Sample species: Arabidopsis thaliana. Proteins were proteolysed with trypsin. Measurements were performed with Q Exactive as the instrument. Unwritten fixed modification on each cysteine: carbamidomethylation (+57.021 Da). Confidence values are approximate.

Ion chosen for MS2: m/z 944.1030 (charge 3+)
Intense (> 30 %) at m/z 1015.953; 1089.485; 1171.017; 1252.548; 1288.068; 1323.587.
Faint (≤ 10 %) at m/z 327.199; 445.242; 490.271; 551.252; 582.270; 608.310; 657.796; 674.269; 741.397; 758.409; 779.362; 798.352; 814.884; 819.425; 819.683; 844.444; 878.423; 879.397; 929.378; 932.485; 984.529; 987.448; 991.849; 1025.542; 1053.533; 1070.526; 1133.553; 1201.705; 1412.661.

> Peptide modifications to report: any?
No, none to report.

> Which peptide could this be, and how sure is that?
ALAAYYFGSEEAMIRLDMSEFMER (99%)

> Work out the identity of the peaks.
582.270,y4
798.352,y6
929.378,y7
779.362,y12 2+
814.884,y13 2+
879.397,y14 2+
987.448,y16 2+
1015.953,y17 2+
1089.485,y18 2+
1171.017,y19 2+
1252.548,y20 2+
1288.068,y21 2+
1323.587,y22 2+
327.199,b4
490.271,b5

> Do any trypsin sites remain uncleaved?
Yes, 1; the enzyme did not cut after R15.

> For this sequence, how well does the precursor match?
m/z calculated: 944.1010. Resulting error: +2.1 ppm.

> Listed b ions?
b4 and b5.